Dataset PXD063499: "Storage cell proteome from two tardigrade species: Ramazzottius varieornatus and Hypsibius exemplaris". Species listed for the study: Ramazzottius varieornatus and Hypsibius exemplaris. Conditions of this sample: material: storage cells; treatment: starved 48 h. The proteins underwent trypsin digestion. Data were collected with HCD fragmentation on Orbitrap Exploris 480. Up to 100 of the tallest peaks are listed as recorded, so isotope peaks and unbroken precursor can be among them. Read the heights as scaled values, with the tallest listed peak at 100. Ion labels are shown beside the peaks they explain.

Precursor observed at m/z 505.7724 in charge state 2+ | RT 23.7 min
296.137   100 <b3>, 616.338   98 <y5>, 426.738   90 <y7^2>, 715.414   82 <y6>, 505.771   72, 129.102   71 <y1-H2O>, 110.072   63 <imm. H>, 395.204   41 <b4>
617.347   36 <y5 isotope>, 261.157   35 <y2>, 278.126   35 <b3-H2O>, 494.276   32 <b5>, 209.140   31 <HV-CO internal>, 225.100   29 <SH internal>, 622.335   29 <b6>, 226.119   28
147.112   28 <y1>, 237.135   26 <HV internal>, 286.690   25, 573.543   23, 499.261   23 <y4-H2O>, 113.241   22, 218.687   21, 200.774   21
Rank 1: ASHVVQQNK, probability 0.99
Modified residues: none; Backbone bonds with an ion: 7 of 8; Source protein: 4-hydroxyphenylpyruvate dioxygenase (BV898_04277, A0A1W0X2M9); Position in protein: 58-66; Species: Hypsibius exemplaris; Neutral mass: 1009.530 Da; Specificity: one end was not made by the enzyme; Order not fixed by the main ion series: A1-S2